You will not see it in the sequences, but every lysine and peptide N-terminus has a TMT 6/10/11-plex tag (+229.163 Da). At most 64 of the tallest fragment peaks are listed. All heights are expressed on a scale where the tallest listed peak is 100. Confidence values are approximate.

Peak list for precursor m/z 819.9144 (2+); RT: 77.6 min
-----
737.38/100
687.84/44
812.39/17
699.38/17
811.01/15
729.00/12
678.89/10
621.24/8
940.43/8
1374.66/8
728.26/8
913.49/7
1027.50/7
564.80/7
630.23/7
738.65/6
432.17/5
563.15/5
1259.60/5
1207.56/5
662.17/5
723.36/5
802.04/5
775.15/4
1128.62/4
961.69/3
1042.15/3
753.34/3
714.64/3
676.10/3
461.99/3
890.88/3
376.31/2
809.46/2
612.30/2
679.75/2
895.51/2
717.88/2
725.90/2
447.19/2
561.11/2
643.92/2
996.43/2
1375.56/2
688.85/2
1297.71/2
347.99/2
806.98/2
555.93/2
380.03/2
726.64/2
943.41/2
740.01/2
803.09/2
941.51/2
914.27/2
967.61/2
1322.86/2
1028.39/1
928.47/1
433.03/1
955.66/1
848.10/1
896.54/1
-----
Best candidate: SDPGLLTNTMDVF 99%
Mods: only the fixed ones
Molecular formula: C69[13C]4H116N15[15N]O24S
Precursor error: -1.9 ppm
Explained intensity: 28%
Bond coverage: 8 of 12
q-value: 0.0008
Source protein: DNA-dependent protein kinase catalytic subunit (PRKDC, P78527)
Precursor neutral mass: 1637.814 Da
Peptide ends: one end was not made by the enzyme
Order not fixed by the main ion series: S1-D2, P3-L5, V12-F13
Peak annotations: {"y(5)": 612.30, "y(8)": 940.43, "y(11)": 1207.56, "b(2)": 432.17, "b(5)": 699.38, "b(6)": 812.39, "b(7)": 913.49, "b(8)": 1027.50, "b(9)": 1128.62, "b(10)": 1259.60, "b(11)": 1374.66, "y(7)-H2O": 809.46, "b(7)-H2O": 895.51, "prec-H2O²⁺": 811.01, "b(2) 13C": 433.03, "b(7)-H2O 13C": 896.54, "y(8) 13C": 941.51, "b(8) 13C": 1028.39, "b(11) 13C": 1375.56}

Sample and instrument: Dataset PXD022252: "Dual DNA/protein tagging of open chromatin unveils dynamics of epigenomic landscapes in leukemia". Taxonomy: Homo sapiens. The study introduces iDAPT, a combined transposase/peroxidase method that tags DNA and proteins at accessible chromatin, and uses iDAPT-MS to identify proteins bound to open chromatin. It was applied to human leukemia cell lines, including granulocytic differentiation of acute promyelocytic leukemia cells. Conditions are multiplexed by TMT labelling within each run. The enzyme used for digestion was trypsin. Peptides were fragmented with CID and the spectra were recorded on LTQ Orbitrap. The fragment scans are low resolution (about ±0.5 m/z).